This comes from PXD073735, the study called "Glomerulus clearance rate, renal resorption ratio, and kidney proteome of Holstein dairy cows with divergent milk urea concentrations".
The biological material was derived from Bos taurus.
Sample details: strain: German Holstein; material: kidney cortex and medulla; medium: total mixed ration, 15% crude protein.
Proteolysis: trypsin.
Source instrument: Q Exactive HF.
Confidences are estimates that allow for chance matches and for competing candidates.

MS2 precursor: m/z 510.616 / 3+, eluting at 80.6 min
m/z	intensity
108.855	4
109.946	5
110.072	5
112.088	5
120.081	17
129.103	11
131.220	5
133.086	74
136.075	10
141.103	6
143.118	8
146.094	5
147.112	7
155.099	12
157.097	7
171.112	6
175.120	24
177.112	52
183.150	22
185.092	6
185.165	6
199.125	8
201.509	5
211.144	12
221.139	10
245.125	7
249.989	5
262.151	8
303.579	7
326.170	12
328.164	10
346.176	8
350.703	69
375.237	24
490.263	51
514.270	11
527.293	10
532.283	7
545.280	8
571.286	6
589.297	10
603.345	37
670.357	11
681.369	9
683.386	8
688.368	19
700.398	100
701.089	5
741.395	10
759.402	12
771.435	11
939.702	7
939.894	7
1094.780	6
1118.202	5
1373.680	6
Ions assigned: 175.120 is y1 +R, 262.151 is y2 +S, 375.237 is y3 +L, 490.263 is y4 +D, 603.345 is y5 +L, 700.398 is y6 +P, 350.703 is y6 2+, 771.435 is y7 +A, 185.092 is b2 +SP, 589.297 is b6, 688.368 is b7 +V, 759.402 is b8 +A, 245.125 is y2-NH3, 514.270 is b5-H2O, 571.286 is b6-H2O, 670.357 is b7-H2O, 741.395 is b8-H2O, 157.097 is a2, 143.118 is int VA-CO, 171.112 is int VA, 183.150 is int PL-CO, 211.144 is int PL, 326.170 is int PLD, 328.164 is int PFT-H2O, 346.176 is int PFT, 112.088 is Imm-R-NH3, 120.081 is Imm-F
Potential peptides:
1) SPFTVGVAAPLDLSR (almost certain)
Modified residues: none
Theoretical neutral mass: 1528.8249 Da
Share of listed intensity explained: 62%
Bond coverage: 10 of 14
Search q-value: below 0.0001
Source protein: Filamin B (FLNB, E1BKX7)
Taxon: Bos taurus
Observed mass: 1528.826 Da
Residues the ladder does not order: S1-P2, F3-G6